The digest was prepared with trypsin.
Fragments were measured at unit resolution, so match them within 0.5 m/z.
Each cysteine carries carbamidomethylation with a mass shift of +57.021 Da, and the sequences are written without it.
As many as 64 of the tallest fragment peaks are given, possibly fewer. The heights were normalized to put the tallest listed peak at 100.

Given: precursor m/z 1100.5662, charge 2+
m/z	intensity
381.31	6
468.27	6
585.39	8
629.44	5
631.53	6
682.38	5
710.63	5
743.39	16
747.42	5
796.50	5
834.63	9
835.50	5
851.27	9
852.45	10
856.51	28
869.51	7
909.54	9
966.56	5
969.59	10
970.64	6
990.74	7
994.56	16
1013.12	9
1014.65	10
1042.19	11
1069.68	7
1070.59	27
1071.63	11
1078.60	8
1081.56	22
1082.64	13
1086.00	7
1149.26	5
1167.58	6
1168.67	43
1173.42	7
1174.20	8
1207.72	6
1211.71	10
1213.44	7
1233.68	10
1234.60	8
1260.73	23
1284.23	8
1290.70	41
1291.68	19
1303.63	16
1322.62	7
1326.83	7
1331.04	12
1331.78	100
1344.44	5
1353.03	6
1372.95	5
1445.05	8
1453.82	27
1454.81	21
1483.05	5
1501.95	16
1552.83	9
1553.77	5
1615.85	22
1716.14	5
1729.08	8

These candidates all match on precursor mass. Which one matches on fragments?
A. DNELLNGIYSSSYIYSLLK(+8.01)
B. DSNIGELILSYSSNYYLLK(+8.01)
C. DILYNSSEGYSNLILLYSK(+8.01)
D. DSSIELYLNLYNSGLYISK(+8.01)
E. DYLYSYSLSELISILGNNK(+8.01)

A = DNELLNGIYSSSYIYSLLK(+8.01). Matched b and y ions per candidate: 13 for A, 2 for B, 2 for C, 2 for D and 0 for E.

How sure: confident, 99%
Peak labels:
mz,ion
381.31,y3
468.27,y4
585.39,b5
631.53,y5
682.38,b6-NH3
852.45,b8-NH3
869.51,b8
994.56,y8
1081.56,y9
1082.64,y9 13C
1168.67,y10
1331.78,y11
1501.95,y13
1552.83,b14-NH3
1553.77,b14-NH3 13C
1615.85,y14
1729.08,y15